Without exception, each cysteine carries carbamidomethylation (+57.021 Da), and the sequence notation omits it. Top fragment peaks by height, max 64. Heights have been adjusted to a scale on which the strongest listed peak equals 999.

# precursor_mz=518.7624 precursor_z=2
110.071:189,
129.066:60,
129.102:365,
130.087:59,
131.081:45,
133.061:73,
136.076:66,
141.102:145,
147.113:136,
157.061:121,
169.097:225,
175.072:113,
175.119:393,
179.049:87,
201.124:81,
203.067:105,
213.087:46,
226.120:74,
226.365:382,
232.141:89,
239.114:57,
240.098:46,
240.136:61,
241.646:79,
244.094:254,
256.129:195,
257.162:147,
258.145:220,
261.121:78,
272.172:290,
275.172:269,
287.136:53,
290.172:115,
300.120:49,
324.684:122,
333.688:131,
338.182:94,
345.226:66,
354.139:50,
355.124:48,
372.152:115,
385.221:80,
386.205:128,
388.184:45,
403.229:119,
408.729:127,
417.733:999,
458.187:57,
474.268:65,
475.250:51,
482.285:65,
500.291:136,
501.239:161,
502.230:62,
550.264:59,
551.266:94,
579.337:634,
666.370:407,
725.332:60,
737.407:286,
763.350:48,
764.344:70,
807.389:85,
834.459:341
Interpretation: SDPASPHIGR
Reliability: 99%
Modifications: none
Molecular formula: C43H69N15O15
Monoisotopic mass: 1035.5098 Da
Error: +0.5 ppm
Explained intensity: 52%
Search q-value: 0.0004
Precursor neutral mass: 1035.510 Da
Specificity: one end was not made by the enzyme
Order not fixed by the main ion series: none
Ion assignments: 175.119 = y1 | 232.141 = y2 | 345.226 = y3 | 482.285 = y4 | 579.337 = y5 | 290.172 = y5++ | 666.370 = y6 | 333.688 = y6++ | 737.407 = y7 | 834.459 = y8 | 417.733 = y8++ | 475.250 = y9++ | 203.067 = b2 | 300.120 = b3 | 458.187 = b5 | 324.684 = y6-H2O++ | 408.729 = y8-H2O++ | 175.072 = a2 | 141.102 = internal PA-CO | 169.097 = internal PA | 213.087 = internal DP | 256.129 = internal PAS | 110.071 = immonium H

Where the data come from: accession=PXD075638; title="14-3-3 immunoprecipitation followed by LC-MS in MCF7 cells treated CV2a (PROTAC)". Taxon: Homo sapiens. Recorded for this sample: strain: MCF7; material: cells; extract: pan-14-3-3 immunoprecipitation. enzyme=trypsin. Instrument used: Orbitrap Exploris 480. Fragmentation used: HCD.